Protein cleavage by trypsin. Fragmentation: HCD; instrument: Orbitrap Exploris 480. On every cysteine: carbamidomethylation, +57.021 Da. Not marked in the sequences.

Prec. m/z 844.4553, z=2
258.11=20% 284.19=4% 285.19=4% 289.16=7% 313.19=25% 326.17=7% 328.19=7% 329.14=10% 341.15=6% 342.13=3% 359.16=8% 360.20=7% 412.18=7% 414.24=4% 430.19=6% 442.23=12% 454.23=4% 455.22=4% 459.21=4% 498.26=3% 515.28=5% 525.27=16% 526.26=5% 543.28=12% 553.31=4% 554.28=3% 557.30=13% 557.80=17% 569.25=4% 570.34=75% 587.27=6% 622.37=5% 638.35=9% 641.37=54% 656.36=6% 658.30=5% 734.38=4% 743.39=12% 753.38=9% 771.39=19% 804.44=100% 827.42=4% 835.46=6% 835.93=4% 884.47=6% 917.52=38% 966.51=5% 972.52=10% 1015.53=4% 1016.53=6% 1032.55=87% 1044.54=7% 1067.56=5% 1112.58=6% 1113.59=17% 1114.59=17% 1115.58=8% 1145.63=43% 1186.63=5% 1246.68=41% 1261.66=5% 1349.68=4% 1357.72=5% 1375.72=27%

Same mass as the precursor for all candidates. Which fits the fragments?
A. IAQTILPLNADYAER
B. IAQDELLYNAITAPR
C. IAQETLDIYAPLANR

The peptide is IAQETLDIYAPLANR (C).

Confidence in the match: 0.99
Annotated peaks: 258.11: internal QE, 285.19: a3, 289.16: y2, 313.19: b3, 329.14: internal AQE, 341.15: internal QET-H2O, 359.16: internal QET, 360.20: y3, 414.24: a4, 430.19: internal AQET, 442.23: b4, 459.21: internal ETLD, 515.28: a5, 525.27: b5-H2O, 543.28: b5, 553.31: y5-NH3, 570.34: y5, 638.35: b6-H2O, 641.37: y6, 656.36: b6, 743.39: y13-H2O++, 753.38: b7-H2O, 771.39: b7, 804.44: y7, 835.93: precursor-NH3++, 884.47: b8, 917.52: y8, 1015.53: y9-NH3, 1032.55: y9, 1145.63: y10, 1246.68: y11, 1357.72: y12-H2O, 1375.72: y12